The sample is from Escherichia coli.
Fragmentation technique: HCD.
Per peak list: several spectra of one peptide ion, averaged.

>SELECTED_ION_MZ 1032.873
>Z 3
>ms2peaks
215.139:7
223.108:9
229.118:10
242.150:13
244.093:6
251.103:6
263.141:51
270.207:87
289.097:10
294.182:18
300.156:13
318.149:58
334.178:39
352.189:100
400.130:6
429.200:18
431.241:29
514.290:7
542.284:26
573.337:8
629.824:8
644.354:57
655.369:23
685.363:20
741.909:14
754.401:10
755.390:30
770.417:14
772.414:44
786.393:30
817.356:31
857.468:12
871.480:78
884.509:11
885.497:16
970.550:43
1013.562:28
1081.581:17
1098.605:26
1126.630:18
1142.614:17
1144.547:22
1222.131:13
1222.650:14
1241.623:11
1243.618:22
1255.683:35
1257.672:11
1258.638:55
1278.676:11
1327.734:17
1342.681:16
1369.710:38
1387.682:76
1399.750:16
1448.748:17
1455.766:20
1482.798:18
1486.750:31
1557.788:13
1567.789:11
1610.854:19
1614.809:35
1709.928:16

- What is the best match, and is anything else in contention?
  GLEELLKTELENLGAVEC(cam)QVVQGGVHFK
Estimated confidence: 99%

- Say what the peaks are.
  229.118 -> int VE, 242.150 -> int LGA, 244.093 -> int EN, 289.097 -> int C(cam)Q, 294.182 -> y2, 300.156 -> b3, 429.200 -> b4, 431.241 -> y3, 514.290 -> a5, 542.284 -> b5, 629.824 -> y11 2+, 644.354 -> y6, 655.369 -> b6, 685.363 -> b12 2+, 741.909 -> b13 2+, 755.390 -> y7-NH3, 770.417 -> b14 2+, 772.414 -> y7, 871.480 -> y8, 884.509 -> b8, 970.550 -> y9, 1013.562 -> b9, 1081.581 -> y10-NH3, 1098.605 -> y10, 1126.630 -> b10, 1241.623 -> y11-NH3, 1255.683 -> b11, 1258.638 -> y11, 1369.710 -> b12, 1387.682 -> y12, 1482.798 -> b13, 1486.750 -> y13, 1557.788 -> y14, 1610.854 -> b15, 1614.809 -> y15, 1709.928 -> b16